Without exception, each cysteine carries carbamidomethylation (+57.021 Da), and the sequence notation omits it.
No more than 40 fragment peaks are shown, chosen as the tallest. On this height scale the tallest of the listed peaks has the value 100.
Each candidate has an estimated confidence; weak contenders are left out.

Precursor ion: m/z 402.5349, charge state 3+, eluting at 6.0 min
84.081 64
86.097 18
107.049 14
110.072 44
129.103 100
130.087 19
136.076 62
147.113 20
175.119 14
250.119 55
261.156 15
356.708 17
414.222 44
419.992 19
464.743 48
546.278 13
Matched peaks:
147.113 → y1 +K
261.156 → y2 +N
356.708 → y6^2+
414.222 → y7^2+ +D
464.743 → y8^2+ +T
546.278 → y9^2+ +Y
129.103 → y1-18
130.087 → y1-17
250.119 → a2
84.081 → immonium K-17
110.072 → immonium H
136.076 → immonium Y
Plausible peptides:
- NYTDSHKVNK: near certain
Monoisotopic mass: 1204.5836 Da; Mass error: -0.6 ppm; Share of listed intensity explained: 89%; Bonds covered: 6 of 9; Protein match: Rieske domain-containing protein (A0A7M7H9V1); Residues: 255-264; Measured neutral mass: 1204.583 Da; Order not shown by the fragments: S5-V8

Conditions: The sample is from Nasonia vitripennis. The digesting enzyme was trypsin. What were the spectra measured on? Q Exactive HF.